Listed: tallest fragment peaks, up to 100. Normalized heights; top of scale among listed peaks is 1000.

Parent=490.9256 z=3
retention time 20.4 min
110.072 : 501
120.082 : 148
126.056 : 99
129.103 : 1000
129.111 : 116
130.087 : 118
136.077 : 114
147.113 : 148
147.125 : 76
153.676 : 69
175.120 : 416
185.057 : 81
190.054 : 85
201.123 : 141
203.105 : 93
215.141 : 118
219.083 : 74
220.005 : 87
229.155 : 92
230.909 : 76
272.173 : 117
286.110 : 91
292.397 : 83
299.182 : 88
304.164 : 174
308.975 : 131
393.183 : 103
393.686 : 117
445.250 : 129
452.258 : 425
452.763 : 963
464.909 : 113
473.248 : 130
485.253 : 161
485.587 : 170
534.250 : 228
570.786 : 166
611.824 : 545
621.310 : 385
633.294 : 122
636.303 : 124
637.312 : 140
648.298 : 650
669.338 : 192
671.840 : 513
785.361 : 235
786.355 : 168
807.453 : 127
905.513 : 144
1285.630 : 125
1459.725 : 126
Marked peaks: 110.072 H immonium, 175.120 y1, 304.164 y2, 393.183 y6^2, 485.253 precursor-17^3, 485.587 precursor-17^3 13C, 534.250 y4, 570.786 y9^2, 621.310 y10^2, 648.298 y5, 671.840 y11^2, 785.361 y6
Candidates, best first:
#1 KTTLEIHNTEER	99%
Modifications: none; Theoretical neutral mass: 1469.7474 Da; Intensity explained: 35%; Backbone bonds with an ion: 8 of 11; Source protein: Tyrosine-protein phosphatase non-receptor type 9 (PTPN9, P43378); Taxon: Homo sapiens; Precursor neutral mass: 1469.755 Da; Residues whose order the peaks leave open: L4-I6, T9-E10

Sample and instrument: Biological source: Homo sapiens. Digestion: trypsin. Fragmentation = HCD.